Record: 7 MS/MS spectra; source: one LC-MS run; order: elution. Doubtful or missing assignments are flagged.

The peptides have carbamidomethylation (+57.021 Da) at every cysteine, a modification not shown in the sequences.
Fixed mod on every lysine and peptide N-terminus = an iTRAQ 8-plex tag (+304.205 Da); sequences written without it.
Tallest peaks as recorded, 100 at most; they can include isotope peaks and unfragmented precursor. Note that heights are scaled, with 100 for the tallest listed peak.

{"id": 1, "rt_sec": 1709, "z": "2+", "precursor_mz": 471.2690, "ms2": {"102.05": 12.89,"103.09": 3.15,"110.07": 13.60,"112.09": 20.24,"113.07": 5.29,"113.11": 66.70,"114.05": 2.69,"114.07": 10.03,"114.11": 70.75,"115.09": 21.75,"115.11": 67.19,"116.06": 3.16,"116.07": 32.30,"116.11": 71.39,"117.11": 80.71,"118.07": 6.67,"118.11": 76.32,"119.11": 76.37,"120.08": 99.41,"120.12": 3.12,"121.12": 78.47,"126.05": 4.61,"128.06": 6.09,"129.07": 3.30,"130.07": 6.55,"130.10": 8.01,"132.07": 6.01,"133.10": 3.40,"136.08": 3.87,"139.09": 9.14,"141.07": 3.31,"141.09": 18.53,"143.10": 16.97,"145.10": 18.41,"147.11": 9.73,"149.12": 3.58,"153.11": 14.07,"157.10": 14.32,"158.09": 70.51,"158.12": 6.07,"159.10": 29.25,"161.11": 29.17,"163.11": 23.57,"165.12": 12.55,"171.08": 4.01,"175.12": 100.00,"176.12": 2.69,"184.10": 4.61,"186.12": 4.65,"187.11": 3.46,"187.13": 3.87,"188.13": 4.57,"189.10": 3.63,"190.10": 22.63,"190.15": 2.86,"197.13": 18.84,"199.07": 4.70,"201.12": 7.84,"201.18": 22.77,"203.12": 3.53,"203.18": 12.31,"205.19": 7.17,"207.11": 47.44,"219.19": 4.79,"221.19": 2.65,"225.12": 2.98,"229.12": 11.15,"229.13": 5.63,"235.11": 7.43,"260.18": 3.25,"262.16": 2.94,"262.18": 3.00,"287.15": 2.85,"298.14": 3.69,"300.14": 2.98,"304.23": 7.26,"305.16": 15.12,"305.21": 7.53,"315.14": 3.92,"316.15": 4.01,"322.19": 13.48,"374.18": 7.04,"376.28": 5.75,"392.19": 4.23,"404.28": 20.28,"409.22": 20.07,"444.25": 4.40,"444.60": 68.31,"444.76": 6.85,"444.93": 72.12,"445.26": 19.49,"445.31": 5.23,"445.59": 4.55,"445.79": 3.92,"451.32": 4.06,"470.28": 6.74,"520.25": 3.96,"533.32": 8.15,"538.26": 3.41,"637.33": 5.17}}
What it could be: unidentified

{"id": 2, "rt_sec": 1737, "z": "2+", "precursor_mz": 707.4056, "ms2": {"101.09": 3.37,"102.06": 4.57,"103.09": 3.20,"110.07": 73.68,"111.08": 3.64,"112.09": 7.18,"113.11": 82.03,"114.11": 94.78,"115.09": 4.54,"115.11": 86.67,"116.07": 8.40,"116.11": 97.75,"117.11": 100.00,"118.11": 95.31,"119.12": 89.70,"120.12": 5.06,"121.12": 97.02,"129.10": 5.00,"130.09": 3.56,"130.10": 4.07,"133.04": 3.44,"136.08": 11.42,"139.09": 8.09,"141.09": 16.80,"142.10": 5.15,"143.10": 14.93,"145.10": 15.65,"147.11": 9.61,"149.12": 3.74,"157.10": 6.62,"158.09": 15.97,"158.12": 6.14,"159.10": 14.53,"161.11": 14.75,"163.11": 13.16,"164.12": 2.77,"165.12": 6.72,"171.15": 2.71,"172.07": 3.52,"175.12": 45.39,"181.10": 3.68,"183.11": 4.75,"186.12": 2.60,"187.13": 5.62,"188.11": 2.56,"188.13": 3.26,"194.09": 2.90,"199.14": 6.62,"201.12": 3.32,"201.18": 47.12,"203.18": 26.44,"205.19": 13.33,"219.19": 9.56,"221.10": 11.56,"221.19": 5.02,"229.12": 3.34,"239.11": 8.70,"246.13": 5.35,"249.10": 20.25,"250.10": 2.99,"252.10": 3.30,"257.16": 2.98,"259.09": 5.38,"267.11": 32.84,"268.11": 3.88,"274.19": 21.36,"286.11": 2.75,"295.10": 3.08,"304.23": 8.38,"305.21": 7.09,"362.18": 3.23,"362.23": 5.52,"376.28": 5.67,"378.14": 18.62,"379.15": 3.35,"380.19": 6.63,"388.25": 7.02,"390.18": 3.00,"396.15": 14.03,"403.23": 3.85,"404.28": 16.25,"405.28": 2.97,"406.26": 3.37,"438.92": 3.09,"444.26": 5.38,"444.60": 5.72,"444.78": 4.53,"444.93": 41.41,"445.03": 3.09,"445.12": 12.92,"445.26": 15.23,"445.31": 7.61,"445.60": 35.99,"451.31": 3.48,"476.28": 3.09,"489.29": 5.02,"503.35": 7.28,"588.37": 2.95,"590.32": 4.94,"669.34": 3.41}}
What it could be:
1. VVLEHEEVR (near certain, 99%)
Formula: C55[13C]7H104N17[15N]O19 | Source protein: Coatomer subunit gamma-1 (Copg1, Q4AEF8)
Peak assignments: 175.12 (y1) | 274.19 (y2) | 403.23 (y3) | 669.34 (y5) | 404.28 (b1) | 503.35 (b2) | 158.09 (y1-NH3) | 257.16 (y2-NH3) | 376.28 (a1) | 362.18 (internal LEH-H2O) | 378.14 (internal EHE-H2O) | 380.19 (internal LEH) | 396.15 (internal EHE) | 102.06 (immonium E) | 110.07 (immonium H) | 112.09 (immonium R-NH3) | 305.21 (whole tag) | 113.11 (tag reporter) | 114.11 (tag reporter) | 115.11 (tag reporter) | 116.11 (tag reporter) | 117.11 (tag reporter) | 118.11 (tag reporter) | 119.12 (tag reporter) | 120.12 (tag reporter) | 121.12 (tag reporter) | 111.08 (immonium H iso1) | 379.15 (internal EHE-H2O iso1) | 405.28 (b1 iso1)

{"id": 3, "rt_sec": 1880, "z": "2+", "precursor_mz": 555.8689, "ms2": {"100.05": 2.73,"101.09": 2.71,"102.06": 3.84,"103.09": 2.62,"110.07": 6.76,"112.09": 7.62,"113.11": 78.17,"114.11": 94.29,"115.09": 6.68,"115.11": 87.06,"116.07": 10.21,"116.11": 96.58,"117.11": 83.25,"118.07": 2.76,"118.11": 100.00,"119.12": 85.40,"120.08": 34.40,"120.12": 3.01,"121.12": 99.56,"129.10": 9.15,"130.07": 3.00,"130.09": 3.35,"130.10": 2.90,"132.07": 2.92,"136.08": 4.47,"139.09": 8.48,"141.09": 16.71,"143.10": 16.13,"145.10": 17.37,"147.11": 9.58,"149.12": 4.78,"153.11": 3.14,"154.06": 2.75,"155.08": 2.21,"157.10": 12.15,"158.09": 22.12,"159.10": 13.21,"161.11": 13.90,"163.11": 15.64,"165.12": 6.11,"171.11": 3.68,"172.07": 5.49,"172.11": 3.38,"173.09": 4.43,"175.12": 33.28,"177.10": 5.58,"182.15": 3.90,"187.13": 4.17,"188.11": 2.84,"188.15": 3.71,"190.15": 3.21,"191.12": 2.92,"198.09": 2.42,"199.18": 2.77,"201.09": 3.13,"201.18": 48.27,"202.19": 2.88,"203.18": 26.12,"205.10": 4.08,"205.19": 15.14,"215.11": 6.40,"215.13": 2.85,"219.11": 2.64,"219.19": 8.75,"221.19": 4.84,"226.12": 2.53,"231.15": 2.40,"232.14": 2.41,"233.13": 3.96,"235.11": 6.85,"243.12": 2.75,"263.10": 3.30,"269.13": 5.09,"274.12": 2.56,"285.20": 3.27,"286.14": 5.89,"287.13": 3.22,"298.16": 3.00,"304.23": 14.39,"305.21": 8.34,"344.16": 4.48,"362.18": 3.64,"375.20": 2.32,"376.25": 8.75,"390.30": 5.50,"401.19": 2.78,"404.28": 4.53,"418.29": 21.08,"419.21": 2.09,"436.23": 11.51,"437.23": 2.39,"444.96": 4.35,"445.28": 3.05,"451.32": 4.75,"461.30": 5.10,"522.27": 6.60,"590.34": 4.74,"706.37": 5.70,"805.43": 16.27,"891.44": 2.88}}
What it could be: none found

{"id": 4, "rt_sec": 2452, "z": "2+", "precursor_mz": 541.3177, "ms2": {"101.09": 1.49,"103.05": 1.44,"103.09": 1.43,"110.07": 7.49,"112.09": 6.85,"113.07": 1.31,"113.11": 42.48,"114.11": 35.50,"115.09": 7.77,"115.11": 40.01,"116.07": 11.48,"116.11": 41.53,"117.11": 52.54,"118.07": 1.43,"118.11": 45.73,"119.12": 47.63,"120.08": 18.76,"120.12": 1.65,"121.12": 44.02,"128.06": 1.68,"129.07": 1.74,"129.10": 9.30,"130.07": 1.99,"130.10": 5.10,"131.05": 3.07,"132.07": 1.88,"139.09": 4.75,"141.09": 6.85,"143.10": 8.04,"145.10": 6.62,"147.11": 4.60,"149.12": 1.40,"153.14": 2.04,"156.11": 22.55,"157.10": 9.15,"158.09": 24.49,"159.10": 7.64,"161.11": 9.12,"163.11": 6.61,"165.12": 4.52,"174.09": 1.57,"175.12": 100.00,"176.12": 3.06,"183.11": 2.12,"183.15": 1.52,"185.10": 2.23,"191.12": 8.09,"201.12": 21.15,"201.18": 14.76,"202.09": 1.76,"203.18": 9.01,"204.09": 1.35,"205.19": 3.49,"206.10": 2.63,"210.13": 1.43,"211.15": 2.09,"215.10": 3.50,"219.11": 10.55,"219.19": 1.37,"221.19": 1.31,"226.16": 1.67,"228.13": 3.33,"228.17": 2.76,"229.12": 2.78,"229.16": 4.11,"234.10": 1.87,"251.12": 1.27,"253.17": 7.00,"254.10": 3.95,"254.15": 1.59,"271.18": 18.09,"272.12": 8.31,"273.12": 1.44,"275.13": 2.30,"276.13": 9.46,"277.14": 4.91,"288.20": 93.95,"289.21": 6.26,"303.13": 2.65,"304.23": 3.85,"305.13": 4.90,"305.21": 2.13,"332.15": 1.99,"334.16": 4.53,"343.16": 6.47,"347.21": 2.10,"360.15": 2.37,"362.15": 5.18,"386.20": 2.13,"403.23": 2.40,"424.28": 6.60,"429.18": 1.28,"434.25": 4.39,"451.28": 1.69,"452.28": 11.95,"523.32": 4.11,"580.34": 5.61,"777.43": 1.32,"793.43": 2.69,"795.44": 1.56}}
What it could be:
1. FAGVDIR (likely, 80%)
Peak assignments: 175.12 (y1) | 288.20 (y2) | 403.23 (y3) | 452.28 (b1) | 523.32 (b2) | 580.34 (b3) | 158.09 (y1-NH3) | 271.18 (y2-NH3) | 386.20 (y3-NH3) | 424.28 (a1) | 129.07 (internal AG) | 129.10 (internal GV-CO) | 157.10 (internal GV) | 201.12 (internal DI-CO) | 215.10 (internal VD) | 228.13 (internal AGV) | 229.12 (internal DI) | 272.12 (internal GVD) | 343.16 (internal AGVD) | 112.09 (immonium R-NH3) | 305.21 (whole tag) | 113.11 (tag reporter) | 114.11 (tag reporter) | 115.11 (tag reporter) | 116.11 (tag reporter) | 117.11 (tag reporter) | 118.11 (tag reporter) | 119.12 (tag reporter) | 120.12 (tag reporter) | 121.12 (tag reporter) | 176.12 (y1 iso1) | 289.21 (y2 iso1)

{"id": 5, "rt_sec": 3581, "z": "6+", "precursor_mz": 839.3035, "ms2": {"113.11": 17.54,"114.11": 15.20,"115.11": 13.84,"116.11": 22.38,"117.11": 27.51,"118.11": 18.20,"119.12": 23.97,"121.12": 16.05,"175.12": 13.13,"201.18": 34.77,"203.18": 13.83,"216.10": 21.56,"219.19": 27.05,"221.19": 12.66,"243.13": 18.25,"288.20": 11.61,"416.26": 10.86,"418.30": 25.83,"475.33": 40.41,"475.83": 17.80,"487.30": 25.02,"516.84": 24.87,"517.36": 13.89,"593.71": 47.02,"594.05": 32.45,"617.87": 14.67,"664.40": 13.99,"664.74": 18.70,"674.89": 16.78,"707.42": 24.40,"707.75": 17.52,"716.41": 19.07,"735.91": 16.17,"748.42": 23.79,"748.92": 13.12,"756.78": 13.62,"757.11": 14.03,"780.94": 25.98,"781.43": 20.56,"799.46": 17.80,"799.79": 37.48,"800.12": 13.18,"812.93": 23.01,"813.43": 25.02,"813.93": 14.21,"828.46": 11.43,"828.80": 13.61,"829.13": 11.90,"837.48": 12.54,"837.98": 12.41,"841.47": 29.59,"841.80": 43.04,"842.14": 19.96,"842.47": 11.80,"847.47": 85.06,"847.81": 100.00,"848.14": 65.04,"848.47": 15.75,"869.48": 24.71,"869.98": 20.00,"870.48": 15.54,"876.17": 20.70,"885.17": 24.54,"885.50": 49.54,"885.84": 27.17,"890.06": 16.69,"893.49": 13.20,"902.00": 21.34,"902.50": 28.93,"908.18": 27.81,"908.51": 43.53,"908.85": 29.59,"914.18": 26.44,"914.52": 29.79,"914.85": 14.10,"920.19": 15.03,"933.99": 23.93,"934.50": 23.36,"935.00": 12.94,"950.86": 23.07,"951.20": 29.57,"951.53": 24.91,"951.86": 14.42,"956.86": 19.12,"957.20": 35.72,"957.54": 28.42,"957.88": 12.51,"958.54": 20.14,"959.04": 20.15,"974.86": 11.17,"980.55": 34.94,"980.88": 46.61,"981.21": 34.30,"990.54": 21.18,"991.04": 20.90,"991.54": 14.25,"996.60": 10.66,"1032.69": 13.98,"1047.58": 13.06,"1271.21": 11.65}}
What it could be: unassigned

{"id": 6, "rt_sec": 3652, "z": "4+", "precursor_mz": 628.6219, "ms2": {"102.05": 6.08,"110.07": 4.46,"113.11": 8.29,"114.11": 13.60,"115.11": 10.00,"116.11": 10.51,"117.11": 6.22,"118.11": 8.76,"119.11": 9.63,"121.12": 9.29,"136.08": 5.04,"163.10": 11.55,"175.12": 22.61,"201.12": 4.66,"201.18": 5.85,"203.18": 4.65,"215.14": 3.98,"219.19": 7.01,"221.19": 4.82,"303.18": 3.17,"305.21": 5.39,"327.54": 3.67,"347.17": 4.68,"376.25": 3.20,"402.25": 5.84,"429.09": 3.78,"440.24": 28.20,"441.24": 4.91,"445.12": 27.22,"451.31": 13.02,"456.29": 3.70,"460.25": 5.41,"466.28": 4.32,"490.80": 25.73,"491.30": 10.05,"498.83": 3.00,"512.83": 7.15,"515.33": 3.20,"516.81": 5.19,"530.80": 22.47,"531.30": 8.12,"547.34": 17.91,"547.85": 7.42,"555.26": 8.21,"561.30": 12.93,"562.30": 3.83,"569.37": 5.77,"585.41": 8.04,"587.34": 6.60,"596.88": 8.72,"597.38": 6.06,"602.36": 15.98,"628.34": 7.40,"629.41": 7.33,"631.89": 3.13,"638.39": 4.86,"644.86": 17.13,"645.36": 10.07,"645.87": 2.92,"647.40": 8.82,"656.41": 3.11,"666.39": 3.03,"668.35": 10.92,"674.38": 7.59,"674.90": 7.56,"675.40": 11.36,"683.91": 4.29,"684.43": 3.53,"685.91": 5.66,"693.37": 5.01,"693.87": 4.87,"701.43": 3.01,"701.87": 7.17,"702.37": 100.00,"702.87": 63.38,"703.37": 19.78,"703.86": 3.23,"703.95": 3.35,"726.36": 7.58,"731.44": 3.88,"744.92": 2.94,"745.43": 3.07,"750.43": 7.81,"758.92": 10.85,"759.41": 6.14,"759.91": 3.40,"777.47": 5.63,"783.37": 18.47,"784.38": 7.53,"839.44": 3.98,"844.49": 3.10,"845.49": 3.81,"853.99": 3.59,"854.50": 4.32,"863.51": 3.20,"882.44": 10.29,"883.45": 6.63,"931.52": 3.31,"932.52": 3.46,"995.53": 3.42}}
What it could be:
1. AGKDLVSSLTSGLLTIGDR (near certain, 99%)
Formula: C95[13C]14H191N29[15N]2O35 | Source protein: ATP-citrate synthase (Acly, P16638)
Peak assignments: 175.12 (y1) | 347.17 (y3) | 460.25 (y4) | 561.30 (y5) | 674.38 (y6) | 844.49 (y8) | 931.52 (y9) | 516.81 (y10++) | 376.25 (b1) | 490.80 (b4++) | 547.34 (b5++) | 596.88 (b6++) | 683.91 (b8++) | 631.89 (b7-NH3++) | 674.90 (b8-H2O++) | 675.40 (b8-NH3++) | 731.44 (b9-H2O++) | 853.99 (b12-H2O++) | 854.50 (b12-NH3++) | 305.21 (whole tag) | 113.11 (tag reporter) | 114.11 (tag reporter) | 115.11 (tag reporter) | 116.11 (tag reporter) | 117.11 (tag reporter) | 118.11 (tag reporter) | 119.11 (tag reporter) | 121.12 (tag reporter) | 491.30 (b4++ iso1) | 547.85 (b5++ iso1) | 562.30 (y5 iso1) | 597.38 (b6++ iso1) | 932.52 (y9 iso1)

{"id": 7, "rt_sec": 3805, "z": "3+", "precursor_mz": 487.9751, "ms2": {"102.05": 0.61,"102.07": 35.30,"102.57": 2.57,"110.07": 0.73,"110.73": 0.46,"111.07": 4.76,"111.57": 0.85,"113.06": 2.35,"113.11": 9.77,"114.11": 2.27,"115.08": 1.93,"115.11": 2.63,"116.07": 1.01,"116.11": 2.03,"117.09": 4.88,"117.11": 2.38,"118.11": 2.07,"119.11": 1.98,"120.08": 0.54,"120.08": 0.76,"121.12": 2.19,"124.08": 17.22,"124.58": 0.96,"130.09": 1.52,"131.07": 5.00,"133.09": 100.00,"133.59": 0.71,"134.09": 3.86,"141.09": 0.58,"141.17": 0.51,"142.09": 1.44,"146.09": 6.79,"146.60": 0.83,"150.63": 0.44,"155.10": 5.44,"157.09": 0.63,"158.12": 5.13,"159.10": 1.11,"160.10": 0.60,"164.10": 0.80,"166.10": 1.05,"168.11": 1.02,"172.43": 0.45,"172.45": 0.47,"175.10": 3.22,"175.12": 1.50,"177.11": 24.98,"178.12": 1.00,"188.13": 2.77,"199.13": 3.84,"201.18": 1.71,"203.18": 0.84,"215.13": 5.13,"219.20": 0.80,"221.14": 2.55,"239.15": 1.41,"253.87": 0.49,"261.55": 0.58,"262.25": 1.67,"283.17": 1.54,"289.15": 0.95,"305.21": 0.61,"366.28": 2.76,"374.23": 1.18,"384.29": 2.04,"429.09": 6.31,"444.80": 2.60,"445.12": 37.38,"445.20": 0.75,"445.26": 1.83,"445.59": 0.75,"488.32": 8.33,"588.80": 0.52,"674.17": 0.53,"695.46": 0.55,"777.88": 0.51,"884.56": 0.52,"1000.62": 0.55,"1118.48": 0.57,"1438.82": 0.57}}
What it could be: not identified

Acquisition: Sample origin: Rattus rattus. Conditions of this sample: material: INS-1E insulinoma cells; strain: INS-1E. Proteolysis: trypsin. Instrument = LTQ Orbitrap Velos; fragmentation = HCD.